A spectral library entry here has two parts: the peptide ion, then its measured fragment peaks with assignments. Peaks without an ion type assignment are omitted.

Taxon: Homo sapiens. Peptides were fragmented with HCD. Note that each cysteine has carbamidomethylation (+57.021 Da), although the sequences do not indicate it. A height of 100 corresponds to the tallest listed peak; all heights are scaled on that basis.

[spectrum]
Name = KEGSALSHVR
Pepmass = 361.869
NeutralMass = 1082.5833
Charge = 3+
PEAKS
102.0557 : 8.7 "imm. E"
110.0719 : 100.0 "imm. H"
112.0876 : 7.3 "imm. R-17"
158.0930 : 7.8 "y1-17"
175.1195 : 53.8 "y1"
206.1272 : 20.7 "y3^2"
225.0992 : 11.6 "int(SH)"
249.6433 : 13.8 "y4^2"
274.1878 : 22.2 "y2"
356.1941 : 14.1 "parent-17^3"
385.2197 : 5.7 "y7^2"
411.2473 : 25.0 "y3"
413.7319 : 10.9 "y8^2"
455.2252 : 6.3 "b5-18"
456.2091 : 5.5 "b5-17"
469.2470 : 9.6 "y9-18^2"
473.2368 : 9.9 "b5"
478.2503 : 6.7 "y9^2"
498.2799 : 65.3 "y4"
611.3635 : 17.6 "y5"
682.4021 : 9.0 "y6"
Probability correct: 99%

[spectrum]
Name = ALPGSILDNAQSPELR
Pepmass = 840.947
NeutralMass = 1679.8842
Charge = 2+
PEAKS
155.0814 : 21.3 "int(PG)"
157.1334 : 21.2 "a2"
175.1188 : 34.8 "y1"
224.1027 : 21.7 "int(PGS-18)"
242.1132 : 51.1 "int(PGS)"
288.2026 : 19.3 "y2"
355.1972 : 37.1 "int(LPGS)"
468.2815 : 11.1 "int(PGSIL)"
514.2980 : 35.4 "y4"
583.3079 : 20.0 "int(PGSILD)"
601.3293 : 32.9 "y5"
729.3884 : 29.2 "y6"
748.8884 : 42.0 "y14^2"
800.4246 : 29.8 "y7"
914.4684 : 51.1 "y8"
1029.4940 : 79.7 "y9"
1142.5786 : 100.0 "y10"
1255.6603 : 19.5 "y11"
1342.6899 : 20.1 "y12"
1399.7139 : 31.8 "y13"
1496.7671 : 22.4 "y14"
Probability correct: 99%

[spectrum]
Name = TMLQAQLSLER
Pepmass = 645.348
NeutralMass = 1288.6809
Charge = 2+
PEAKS
175.1194 : 19.1 "y1"
205.1010 : 68.6 "a2"
233.0959 : 91.7 "b2"
242.1503 : 35.3 "int(LQ)"
304.1620 : 11.6 "y2"
313.1875 : 9.5 "int(LQA)"
328.1672 : 3.3 "b3-18"
346.1800 : 18.2 "b3"
417.2489 : 18.4 "y3"
457.2152 : 2.5 "b4-17"
474.2383 : 5.9 "b4"
504.2786 : 60.9 "y4"
527.2652 : 5.6 "b5-18"
545.2799 : 11.0 "b5"
617.3624 : 38.3 "y5"
728.3954 : 6.6 "y6-17"
745.4217 : 46.8 "y6"
816.4595 : 100.0 "y7"
927.4963 : 3.4 "y8-17"
944.5172 : 48.7 "y8"
1057.6003 : 46.7 "y9"
Probability correct: 99%